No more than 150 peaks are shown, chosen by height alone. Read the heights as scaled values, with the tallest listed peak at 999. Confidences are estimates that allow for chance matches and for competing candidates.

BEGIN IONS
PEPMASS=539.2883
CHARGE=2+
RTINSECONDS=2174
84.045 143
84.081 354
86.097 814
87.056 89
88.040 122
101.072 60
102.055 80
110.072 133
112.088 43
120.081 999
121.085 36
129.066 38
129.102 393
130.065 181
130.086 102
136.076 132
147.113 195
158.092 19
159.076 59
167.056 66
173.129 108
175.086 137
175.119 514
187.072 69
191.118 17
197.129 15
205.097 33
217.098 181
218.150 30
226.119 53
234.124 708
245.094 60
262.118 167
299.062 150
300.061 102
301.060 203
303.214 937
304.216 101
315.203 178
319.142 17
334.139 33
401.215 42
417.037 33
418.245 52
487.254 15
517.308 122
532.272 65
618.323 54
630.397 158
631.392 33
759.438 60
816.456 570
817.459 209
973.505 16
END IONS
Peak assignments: 175.119: y1 +R, 303.214: y2 +K, 418.245: y3 +D, 517.308: y4 +V, 630.397: y5 +I, 759.438: y6 +E, 816.456: y7 +G, 262.118: b2 +NF, 319.142: b3 +G, 158.092: y1-NH3, 401.215: y3-NH3, 245.094: b2-NH3, 87.056: a1, 234.124: a2, 159.076: int GE-CO, 187.072: int GE, 205.097: int FG, 334.139: int FGE, 84.045: immonium E-H2O, 84.081: immonium K-NH3, 86.097: immonium L/I, 88.040: immonium D, 102.055: immonium E, 112.088: immonium R-NH3, 120.081: immonium F, 121.085: immonium F isotope, 304.216: y2 isotope, 817.459: y7 isotope
Interpretation: NFGEIVDKR
P(correct): 0.99
Mods: none
Theoretical neutral mass: 1076.5615 Da
Error: +0.5 ppm
Share of listed intensity explained: 71%
Backbone bonds with an ion: 7 of 8
Measured neutral mass: 1076.562 Da

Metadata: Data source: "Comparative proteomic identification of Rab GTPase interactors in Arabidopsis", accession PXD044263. The sample is from Arabidopsis thaliana. Peptides were produced with trypsin as the protease. Instrument: Q Exactive.